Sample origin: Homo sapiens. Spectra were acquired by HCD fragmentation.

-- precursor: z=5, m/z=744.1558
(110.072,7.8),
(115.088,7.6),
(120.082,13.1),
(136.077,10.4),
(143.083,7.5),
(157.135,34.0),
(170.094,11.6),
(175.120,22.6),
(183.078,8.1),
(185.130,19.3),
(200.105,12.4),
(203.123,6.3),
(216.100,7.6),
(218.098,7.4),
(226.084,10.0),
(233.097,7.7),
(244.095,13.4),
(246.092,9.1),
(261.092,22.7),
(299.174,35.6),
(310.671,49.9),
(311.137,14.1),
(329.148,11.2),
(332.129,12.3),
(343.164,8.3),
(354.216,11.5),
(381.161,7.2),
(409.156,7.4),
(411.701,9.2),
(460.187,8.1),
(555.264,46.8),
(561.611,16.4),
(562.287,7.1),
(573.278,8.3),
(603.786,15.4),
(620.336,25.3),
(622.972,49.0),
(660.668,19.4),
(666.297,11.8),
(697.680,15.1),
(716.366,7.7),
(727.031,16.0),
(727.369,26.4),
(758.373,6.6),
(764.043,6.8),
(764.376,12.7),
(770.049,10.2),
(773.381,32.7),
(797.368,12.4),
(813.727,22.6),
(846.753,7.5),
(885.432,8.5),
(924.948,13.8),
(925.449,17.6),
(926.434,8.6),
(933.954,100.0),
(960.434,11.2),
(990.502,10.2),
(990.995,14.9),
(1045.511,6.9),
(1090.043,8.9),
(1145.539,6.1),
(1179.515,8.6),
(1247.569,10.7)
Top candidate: ALNMGNTSFNEVMEAQLPSHGGPKPSAESDMGTRR
Certainty: almost certain
Other possibilities: none found
Chemical formula: C153H246N48O54S3
Calculated monoisotopic mass: 3715.7141 Da
Matched intensity: 82%
Bond coverage: 17 of 34
Measured neutral mass: 3715.743 Da
Residues whose order the peaks leave open: A1-L2, M4-E11, A15-Q16, P23-K24, S26-E28, S29-D30, M31-R34
Peak annotations: y1+ 175.120 | y5+ 620.336 | y5++ 310.671 | y7++ 411.701 | y10++ 555.264 | y11++ 603.786 | y13++ 716.366 | y15++ 773.381 | y16+++ 561.611 | y17++ 885.432 | y18++ 933.954 | y18+++ 622.972 | y19++ 990.502 | y19+++ 660.668 | y21++ 1090.043 | y21+++ 727.031 | y22+++ 770.049 | y23+++ 813.727 | y24+++ 846.753 | b2+ 185.130 | b3+ 299.174 | b11+ 1179.515 | y15-H2O++ 764.376 | y18-H2O++ 924.948 | y18-NH3++ 925.449 | y20-H2O++ 1045.511 | a2+ 157.135 | int. AQ 200.105 | int. NT 216.100 | int. NM-CO 218.098 | int. NE-H2O 226.084 | int. ME-CO 233.097 | int. NE 244.095 | int. NM 246.092 | int. ME 261.092 | int. EAQ-H2O 311.137 | int. EAQ 329.148 | int. MEA 332.129 | int. NEV 343.164 | int. MEAQ 460.187 | H immonium 110.072 | F immonium 120.082 | y21+++ iso1 727.369 | y19++ iso1 990.995